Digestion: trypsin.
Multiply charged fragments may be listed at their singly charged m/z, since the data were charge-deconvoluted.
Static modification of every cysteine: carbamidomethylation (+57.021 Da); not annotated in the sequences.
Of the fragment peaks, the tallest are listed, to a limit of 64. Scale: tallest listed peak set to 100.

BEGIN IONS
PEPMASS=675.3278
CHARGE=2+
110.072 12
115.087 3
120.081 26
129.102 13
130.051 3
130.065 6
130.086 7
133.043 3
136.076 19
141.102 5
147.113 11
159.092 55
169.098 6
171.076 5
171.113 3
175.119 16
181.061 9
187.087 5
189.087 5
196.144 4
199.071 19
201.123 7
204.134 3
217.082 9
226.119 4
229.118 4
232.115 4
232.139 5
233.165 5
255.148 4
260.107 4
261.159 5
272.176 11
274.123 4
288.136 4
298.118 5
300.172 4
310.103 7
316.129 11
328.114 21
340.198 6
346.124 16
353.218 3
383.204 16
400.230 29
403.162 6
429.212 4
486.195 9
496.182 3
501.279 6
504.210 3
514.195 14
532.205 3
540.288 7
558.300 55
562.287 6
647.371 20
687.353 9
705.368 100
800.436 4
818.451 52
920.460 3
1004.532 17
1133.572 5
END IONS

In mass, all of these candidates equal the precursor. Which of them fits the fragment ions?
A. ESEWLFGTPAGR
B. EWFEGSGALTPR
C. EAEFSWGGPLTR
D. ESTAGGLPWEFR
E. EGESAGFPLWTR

(A)
b and y ions matched: 12 for A, 3 for B, 1 for C, 3 for D and 1 for E.

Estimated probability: 99%
Annotation:
y7: 705.368
imm W: 159.092
y6: 558.300
y8: 818.451
y4: 400.230
imm F: 120.081
b3-18: 328.114
b2-18: 199.071
y9: 1004.532
b3: 346.124
y4-17: 383.204
y1: 175.119
b4-18: 514.195
int. WL-28: 272.176
int. EW: 316.129
y7-18: 687.353
b2: 217.082
y6-18: 540.288
y5: 501.279
int. PA: 169.098
int. SEW: 403.162
y2: 232.139
int. PA-28: 141.102
int. EW-18: 298.118
int. LF: 261.159
a2: 189.087
int. LF-28: 233.165
y10: 1133.572
int. WL: 300.172
y8-18: 800.436
int. EW-28: 288.136
int. PAG: 226.119
int. EWL: 429.212
a4: 504.210
b4: 532.205